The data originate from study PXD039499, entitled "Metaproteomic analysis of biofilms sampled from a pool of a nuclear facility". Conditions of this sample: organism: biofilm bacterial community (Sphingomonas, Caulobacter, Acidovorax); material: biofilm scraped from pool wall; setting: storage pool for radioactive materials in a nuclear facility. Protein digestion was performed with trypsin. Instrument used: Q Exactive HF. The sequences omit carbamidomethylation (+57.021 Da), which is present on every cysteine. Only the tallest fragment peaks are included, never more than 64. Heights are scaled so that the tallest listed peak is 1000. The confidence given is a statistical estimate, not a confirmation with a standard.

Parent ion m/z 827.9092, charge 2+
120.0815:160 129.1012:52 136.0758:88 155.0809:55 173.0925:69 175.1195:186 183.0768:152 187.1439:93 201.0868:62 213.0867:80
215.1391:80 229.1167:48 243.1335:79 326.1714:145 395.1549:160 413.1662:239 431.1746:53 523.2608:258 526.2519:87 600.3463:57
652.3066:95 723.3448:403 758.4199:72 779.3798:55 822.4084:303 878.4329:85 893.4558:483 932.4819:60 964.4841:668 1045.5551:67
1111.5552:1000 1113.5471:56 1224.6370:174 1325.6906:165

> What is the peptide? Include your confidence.
EAETLFAAVAEAYNR (firm)

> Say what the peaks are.
immonium F 120.0815, immonium Y 136.0758, a2 173.0925, y1 175.1195, b2-H2O 183.0768, int. TL-CO 187.1439, b2 201.0868, int. TL 215.1391, b4-H2O 413.1662, b4 431.1746, y4 523.2608, b5-H2O 526.2519, y5 652.3066, y6 723.3448, y7 822.4084, y8 893.4558, b9 932.4819, y9 964.4841, y10 1111.5552, y11 1224.6370, y12 1325.6906

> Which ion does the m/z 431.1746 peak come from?
m/z 431.1746 is labelled b4, which refers to the first 4 residues (EAET), charge 1+.

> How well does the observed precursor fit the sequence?
Referenced to the computed m/z of 827.9072, the error is +2.4 ppm.

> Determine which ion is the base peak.
The peak at m/z 1111.5552 is the ion y10, which here means the last 10 residues (FAAVAEAYNR), charge 1+.